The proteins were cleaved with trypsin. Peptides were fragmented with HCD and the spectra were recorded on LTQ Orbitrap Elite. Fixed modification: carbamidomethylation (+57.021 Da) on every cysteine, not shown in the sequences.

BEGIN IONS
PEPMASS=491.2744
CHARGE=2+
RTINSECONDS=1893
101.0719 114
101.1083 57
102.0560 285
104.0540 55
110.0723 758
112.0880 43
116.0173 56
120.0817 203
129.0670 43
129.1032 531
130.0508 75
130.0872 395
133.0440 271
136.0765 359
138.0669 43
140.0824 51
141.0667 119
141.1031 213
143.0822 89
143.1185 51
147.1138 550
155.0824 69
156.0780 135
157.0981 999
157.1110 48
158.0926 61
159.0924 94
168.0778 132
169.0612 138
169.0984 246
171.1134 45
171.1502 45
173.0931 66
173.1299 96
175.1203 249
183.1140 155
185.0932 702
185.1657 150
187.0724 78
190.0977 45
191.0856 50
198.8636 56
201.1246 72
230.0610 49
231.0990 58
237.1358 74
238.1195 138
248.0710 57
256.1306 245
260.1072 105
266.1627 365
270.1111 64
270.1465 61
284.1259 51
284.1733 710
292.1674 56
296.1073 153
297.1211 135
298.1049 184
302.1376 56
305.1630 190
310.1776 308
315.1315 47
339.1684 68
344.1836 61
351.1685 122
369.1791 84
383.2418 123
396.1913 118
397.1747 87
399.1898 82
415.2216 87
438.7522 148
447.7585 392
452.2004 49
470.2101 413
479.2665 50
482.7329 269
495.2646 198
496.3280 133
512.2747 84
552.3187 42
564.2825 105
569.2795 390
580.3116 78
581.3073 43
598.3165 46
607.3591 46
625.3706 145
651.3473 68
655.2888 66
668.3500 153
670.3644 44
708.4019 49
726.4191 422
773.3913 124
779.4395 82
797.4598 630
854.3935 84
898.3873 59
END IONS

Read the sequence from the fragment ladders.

A precursor at m/z 491.2744 with charge 2+ means a neutral mass of 980.534 Da.

y ions read from the C-terminal end; the starting point is water plus a proton (19.018):
y1 147.1138: +128.0960 = K
y2 284.1733: +137.0595 = H
y3 383.2418: +99.0685 = V
y4 496.3280: +113.0862 = L/I
y5 625.3706: +129.0426 = E
y6 726.4191: +101.0485 = T
y7 797.4598: +71.0407 = A
What is left from the last y ion to MH+: 184.08 = maybe P + S; order not shown

b ladder as read from the N-terminus, with a proton (1.007) as the base:
b2 185.0932: +184.0859 = maybe P + S; order not shown
b3 256.1306: +71.0374 = A

What the steps support is {184.0859}ATELVHK; they leave the rest open. L stands for leucine or isoleucine, which have the same mass.

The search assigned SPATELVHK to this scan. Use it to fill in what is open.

SP weighs 184.085, for the gap of 184.0859.
Total: 980.529 Da calculated, 980.534 Da from the precursor.

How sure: 99%
Peak labels: y1 = 147.1138, y2 = 284.1733, y3 = 383.2418, y4 = 496.3280, y5 = 625.3706, y6 = 726.4191, y7 = 797.4598, y8++ = 447.7585, b2 = 185.0932, b3 = 256.1306, y1-H2O = 129.1032, y1-NH3 = 130.0872, y2-H2O = 266.1627, y5-H2O = 607.3591, y6-H2O = 708.4019, y7-H2O = 779.4395, y8-H2O++ = 438.7522, b3-H2O = 238.1195, b4-H2O = 339.1684, a2 = 157.0981, int PA-CO = 141.1031, int AT-H2O = 155.0824, int PA = 169.0984, int AT = 173.0931, int TE = 231.0990, int VH = 237.1358, int PAT = 270.1465, int ATE-H2O = 284.1259, int ATE = 302.1376, int TEL = 344.1836, int PATE = 399.1898, int ATEL = 415.2216, int ELVH = 479.2665, int PATEL = 512.2747, imm(K) = 101.1083, imm(E) = 102.0560, imm(H) = 110.0723